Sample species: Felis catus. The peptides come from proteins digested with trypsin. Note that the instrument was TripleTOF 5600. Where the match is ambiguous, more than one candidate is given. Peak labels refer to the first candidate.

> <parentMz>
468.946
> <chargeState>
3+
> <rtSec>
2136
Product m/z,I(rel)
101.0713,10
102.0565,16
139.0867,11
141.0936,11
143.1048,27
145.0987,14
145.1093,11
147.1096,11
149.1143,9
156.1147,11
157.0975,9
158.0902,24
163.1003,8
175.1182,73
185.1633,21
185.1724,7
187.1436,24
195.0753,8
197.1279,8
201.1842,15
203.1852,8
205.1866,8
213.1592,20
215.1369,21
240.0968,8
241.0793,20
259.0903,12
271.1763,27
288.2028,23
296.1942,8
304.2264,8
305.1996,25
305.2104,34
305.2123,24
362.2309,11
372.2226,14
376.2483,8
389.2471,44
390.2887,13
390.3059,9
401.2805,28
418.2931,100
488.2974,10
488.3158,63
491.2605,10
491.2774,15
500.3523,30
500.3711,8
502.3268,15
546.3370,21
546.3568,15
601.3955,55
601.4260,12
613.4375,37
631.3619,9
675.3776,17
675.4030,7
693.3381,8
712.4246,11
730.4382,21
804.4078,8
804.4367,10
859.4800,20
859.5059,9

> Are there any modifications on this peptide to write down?
Yes, report an iTRAQ 8-plex tag on the N-terminus.

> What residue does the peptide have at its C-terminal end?
The residue is arginine (R).

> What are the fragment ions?
y1 (175.1182) | y2 (288.2028) | y3 (389.2471) | y4 (488.3158) | y5 (601.3955) | y6 (730.4382) | y7 (859.4800) | b1 (418.2931) | b2 (546.3568) | b3 (675.4030) | b4 (804.4367) | y1-NH3 (158.0902) | y2-NH3 (271.1763) | y3-NH3 (372.2226) | y6-H2O (712.4246) | a1 (390.3059) | LV-CO internal (185.1633) | TL-CO internal (187.1436) | TL-H2O internal (197.1279) | LV internal (213.1592) | TL internal (215.1369) | EE-H2O internal (241.0793) | EE internal (259.0903) | Q immonium (101.0713) | tag ion (305.2104)

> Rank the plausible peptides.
{"[+304.2054]-IQEELVTLR": "very strong, 99%"}

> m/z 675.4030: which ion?
The peak at m/z 675.4030 is assigned to b3, which represents the first 3 residues (IQE), charge 1+.

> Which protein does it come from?
SUN domain-containing protein (SUN2, A0ABI7YQ98), residues 381 to 389.

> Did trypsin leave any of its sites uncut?
It has none.